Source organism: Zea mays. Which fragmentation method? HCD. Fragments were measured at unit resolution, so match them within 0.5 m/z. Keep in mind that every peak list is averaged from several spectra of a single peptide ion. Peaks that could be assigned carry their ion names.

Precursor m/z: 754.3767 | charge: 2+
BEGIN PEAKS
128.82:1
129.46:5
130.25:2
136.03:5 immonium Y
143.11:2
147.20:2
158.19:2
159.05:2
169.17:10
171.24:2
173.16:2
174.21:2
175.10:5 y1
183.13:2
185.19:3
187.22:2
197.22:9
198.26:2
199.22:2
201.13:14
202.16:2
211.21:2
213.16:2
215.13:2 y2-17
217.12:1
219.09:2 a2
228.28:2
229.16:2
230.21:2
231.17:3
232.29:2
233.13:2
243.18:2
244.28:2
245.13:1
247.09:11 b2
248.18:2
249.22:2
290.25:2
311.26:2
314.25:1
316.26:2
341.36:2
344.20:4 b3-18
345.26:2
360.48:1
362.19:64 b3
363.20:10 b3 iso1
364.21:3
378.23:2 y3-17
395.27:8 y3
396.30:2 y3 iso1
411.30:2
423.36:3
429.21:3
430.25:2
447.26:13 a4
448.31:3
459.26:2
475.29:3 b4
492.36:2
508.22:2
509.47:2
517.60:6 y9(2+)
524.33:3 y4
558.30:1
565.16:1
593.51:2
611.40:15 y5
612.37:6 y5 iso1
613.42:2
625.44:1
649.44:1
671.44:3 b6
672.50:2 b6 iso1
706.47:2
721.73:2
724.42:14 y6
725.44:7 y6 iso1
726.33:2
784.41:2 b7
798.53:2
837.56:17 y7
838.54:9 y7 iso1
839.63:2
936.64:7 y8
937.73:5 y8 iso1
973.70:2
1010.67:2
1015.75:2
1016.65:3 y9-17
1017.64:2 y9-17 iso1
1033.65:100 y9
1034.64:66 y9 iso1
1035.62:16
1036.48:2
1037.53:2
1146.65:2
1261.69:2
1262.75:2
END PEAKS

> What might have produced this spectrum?
MDDIPVLLSEYGR
Estimated confidence: 99%

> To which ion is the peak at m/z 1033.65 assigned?
The ion at m/z 1033.65 is y9, corresponding to the last 9 residues (PVLLSEYGR), charge 1+.

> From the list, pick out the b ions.
b2, b3, b4, b6 and b7.